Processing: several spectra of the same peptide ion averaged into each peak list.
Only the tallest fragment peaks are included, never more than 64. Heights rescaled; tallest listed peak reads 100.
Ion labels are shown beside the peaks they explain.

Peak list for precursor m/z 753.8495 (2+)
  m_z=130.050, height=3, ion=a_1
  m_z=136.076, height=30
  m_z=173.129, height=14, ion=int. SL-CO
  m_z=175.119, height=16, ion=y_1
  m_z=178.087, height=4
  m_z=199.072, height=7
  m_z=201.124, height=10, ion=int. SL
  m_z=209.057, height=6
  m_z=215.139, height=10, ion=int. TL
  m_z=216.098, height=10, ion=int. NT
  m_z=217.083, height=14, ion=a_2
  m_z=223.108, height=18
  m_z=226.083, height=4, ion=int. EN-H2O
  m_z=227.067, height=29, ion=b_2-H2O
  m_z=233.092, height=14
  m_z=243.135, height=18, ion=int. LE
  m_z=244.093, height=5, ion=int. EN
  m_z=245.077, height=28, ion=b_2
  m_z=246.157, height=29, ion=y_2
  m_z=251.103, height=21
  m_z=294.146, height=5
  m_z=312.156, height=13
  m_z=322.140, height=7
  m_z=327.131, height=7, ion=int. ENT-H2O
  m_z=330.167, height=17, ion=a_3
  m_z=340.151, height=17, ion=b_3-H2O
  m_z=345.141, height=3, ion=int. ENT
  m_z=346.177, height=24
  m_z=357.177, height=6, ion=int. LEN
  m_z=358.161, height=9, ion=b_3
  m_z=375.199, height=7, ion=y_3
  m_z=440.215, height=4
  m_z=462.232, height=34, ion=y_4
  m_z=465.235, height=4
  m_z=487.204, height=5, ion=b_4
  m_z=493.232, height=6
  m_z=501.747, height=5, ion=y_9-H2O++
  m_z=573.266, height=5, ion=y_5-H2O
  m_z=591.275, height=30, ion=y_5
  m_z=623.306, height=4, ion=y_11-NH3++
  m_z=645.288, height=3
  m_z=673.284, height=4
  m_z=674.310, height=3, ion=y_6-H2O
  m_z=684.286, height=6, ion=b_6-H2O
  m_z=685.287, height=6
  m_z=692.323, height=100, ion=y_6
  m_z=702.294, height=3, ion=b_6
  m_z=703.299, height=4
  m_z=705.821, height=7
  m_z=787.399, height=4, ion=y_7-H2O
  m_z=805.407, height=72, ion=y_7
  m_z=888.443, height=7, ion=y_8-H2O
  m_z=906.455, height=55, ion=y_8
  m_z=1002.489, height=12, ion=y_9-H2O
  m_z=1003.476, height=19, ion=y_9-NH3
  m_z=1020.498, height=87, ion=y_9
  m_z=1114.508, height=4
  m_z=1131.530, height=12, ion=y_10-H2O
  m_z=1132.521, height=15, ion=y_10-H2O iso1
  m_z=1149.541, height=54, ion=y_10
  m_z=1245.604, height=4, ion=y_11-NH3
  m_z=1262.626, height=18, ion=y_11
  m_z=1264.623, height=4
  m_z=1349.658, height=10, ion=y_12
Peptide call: (+42.01)-DSLENTLTESEAR
Confidence: confident, 99%
Explained intensity: 81% | Bonds covered: 12 of 12

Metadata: Biological source: Homo sapiens. Fragmentation type: HCD.